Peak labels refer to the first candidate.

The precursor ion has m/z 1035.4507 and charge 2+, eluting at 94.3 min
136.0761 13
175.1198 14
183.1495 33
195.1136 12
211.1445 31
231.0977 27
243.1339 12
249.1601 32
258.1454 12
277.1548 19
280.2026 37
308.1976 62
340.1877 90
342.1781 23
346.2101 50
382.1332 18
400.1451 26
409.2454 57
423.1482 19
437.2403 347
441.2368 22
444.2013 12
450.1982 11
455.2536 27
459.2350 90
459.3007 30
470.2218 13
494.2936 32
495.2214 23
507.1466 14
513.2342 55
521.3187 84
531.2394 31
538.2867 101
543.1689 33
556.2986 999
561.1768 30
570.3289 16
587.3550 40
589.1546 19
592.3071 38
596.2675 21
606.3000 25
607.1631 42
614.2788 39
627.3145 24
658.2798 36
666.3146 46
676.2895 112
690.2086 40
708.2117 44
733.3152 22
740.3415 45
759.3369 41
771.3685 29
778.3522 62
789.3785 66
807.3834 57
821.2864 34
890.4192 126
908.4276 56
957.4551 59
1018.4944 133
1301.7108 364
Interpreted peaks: 136.0761 is Imm-Y; 231.0977 is y2-H2O+; 249.1601 is a2+; 277.1548 is b2+; 308.1976 is int. PPL; 340.1877 is int. PLE; 423.1482 is int. YSGD; 437.2403 is int. PPLE; 441.2368 is y4-H2O+; 538.2867 is y5-H2O+; 556.2986 is y5+; 676.2895 is b7-H2O+; 789.3785 is b8-H2O+; 807.3834 is b8+; 890.4192 is b9-H2O+; 908.4276 is b9+
Proposed peptides:
* LYSGDGTLTGGDDDM[+15.9949]PPLET 60%
Observed mass: 2068.887 Da

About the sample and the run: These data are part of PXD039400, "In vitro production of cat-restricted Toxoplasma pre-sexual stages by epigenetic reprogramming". Species listed for the study: Homo sapiens and Toxoplasma gondii RH. Sample details: strain: RH AP2XII-1 mAID / AP2XI-2 mAID; material: infected human foreskin fibroblast cells; genotype: AP2XII-1 and AP2XI-2 conditional double knockdown (auxin-inducible degron); treatment: indole-3-acetic acid (AP2 depletion); time: 48 h; medium: DMEM with 10% fetal bovine serum. Digestion enzyme: trypsin. Spectra were acquired on Q Exactive HF.